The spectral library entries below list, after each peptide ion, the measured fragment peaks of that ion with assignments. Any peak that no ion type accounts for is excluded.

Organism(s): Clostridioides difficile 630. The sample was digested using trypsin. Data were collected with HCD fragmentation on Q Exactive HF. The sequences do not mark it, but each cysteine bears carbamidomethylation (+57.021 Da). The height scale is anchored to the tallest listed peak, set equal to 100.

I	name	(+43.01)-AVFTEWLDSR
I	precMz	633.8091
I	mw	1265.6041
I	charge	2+
mass & Abund & annotation \\
102.056 & 2 & imm. E \\
115.051 & 21 & b1 \\
120.081 & 55 & imm. F \\
158.093 & 5 & y1-NH3 \\
159.092 & 7 & imm. W \\
175.119 & 11 & y1 \\
186.124 & 15 & a2 \\
214.119 & 68 & b2 \\
219.149 & 8 & VF-CO internal \\
221.129 & 11 & FT-CO internal \\
229.119 & 2 & LD internal \\
245.125 & 5 & y2-NH3 \\
247.145 & 5 & VF internal \\
249.124 & 10 & FT internal \\
262.151 & 100 & y2 \\
360.154 & 8 & y3-NH3 \\
361.190 & 11 & b3 \\
377.178 & 22 & y3 \\
417.176 & 4 & TEW internal \\
444.224 & 13 & b4-H2O \\
462.231 & 2 & b4 \\
473.237 & 2 & y4-NH3 \\
490.262 & 17 & y4 \\
518.247 & 6 & y8-H2O 2+ \\
573.270 & 7 & b5-H2O \\
659.317 & 2 & y5-NH3 \\
676.342 & 63 & y5 \\
787.373 & 6 & y6-H2O \\
805.384 & 50 & y6 \\
906.431 & 83 & y7 \\
1035.492 & 13 & y8-H2O \\
1053.501 & 66 & y8 \\
1152.560 & 7 & y9 \\
$$$$
Certainty: 0.90